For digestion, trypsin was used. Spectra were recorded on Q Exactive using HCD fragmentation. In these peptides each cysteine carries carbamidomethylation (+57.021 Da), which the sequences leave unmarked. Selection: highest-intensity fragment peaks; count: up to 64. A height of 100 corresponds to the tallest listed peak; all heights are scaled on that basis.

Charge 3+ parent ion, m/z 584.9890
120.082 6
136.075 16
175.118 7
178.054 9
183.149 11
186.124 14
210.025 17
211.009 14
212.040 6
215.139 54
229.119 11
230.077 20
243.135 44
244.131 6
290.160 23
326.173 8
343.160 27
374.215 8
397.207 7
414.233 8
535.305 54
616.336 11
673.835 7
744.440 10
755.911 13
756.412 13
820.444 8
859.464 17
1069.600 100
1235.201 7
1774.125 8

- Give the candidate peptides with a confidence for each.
  IELDNVPIDKLEQAR
Confidence: 0.99

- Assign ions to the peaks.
  175.118,y1
374.215,y3
616.336,y5
744.440,y6
859.464,y7
1069.600,y9
535.305,y9^2+
755.911,y13^2+
820.444,y14^2+
243.135,b2
215.139,a2
229.119,LD internal
230.077,DN internal
244.131,DK internal
326.173,PID internal
343.160,LDN internal
756.412,y13^2+ 13C

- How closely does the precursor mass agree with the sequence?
  The deviation from the calculated m/z of 584.9879 is +1.9 ppm.

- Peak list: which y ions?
  y1, y3, y5, y6, y7, y9, y13 and y14.